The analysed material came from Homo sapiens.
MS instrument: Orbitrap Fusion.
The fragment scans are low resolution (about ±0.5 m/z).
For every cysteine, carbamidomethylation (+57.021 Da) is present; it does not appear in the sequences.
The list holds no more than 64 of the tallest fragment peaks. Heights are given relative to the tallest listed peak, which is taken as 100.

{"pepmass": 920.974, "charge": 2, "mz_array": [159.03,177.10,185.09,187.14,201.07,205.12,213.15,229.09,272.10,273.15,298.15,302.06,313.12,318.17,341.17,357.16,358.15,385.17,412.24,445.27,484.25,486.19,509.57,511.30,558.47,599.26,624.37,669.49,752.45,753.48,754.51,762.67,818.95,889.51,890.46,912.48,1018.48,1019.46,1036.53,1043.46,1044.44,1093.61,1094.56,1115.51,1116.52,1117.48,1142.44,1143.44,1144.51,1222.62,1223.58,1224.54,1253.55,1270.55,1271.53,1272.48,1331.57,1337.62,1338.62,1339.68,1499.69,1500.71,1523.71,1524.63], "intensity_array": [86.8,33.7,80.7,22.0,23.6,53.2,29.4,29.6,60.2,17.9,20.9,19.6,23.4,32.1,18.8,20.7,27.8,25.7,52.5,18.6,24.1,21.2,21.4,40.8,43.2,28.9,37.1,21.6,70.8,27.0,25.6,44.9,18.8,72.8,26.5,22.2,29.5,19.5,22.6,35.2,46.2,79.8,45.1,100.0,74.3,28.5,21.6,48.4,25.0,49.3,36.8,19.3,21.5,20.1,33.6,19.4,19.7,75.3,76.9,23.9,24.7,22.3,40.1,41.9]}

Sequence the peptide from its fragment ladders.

For precursor m/z 920.974 and charge 2+: neutral mass 1839.933 Da.

y ladder from the C-terminus, baseline water + proton = 19.018:
y? 185.09: +166.07 = an unresolved gap
y? 313.12: +128.03 = K/Q
y? 412.24: +99.12 = V
y? 511.30: +99.06 = V
y? 624.37: +113.07 = L/I
y? 752.45: +128.08 = K/Q
y? 889.51: +137.06 = H
y? 1036.53: +147.02 = F
y? 1093.61: +57.08 = G
y? 1222.62: +129.01 = E
y? 1337.62: +115.00 = D
y? 1523.71: +186.09 = W
Remainder from the last y ion to MH+: 317.23 = a gap (could be M + W, in either order)

b-ion series, N-terminus onward, starting at 1.007 (a proton):
b2 205.12: +204.11 = a gap (could be F + G, or G + M(+15.99), in either order)
b3 318.17: +113.05 = L/I

Result: <gap 204.11>LWDEGFH(K/Q)LVV(K/Q)<gap 166.07>, incomplete where a mass is shown. L = Leu or Ile.

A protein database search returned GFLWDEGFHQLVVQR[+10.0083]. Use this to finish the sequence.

Gap 204.11 -> GF (204.090)
Gap 166.07 -> R[+10.0083] (166.109)
The whole peptide comes to 1839.930 Da, against 1839.933 measured.

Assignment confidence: very high, 99%
Peaks accounted for: Imm-W (159.03), y1+ (185.09), y9+ (1093.61), y11+ M+1 (1338.62), y11+ (1337.62), y7+ (889.51), y6+ (752.45), b2+ (205.12), y3+ (412.24), y10+ (1222.62), y9+ M+1 (1094.56), y12++ (762.67), y12+ M+1 (1524.63), y4+ (511.30), y12+ (1523.71), y5+ (624.37), y10+ M+1 (1223.58), a2+ (177.10), b3+ (318.17), y6+ M+1 (753.48), y7+ M+1 (890.46), y2+ (313.12), y8+ (1036.53), b2-H2O+ (187.14), y11++ (669.49), b4-H2O+ (486.19), y13++ (818.95), y7++ (445.27)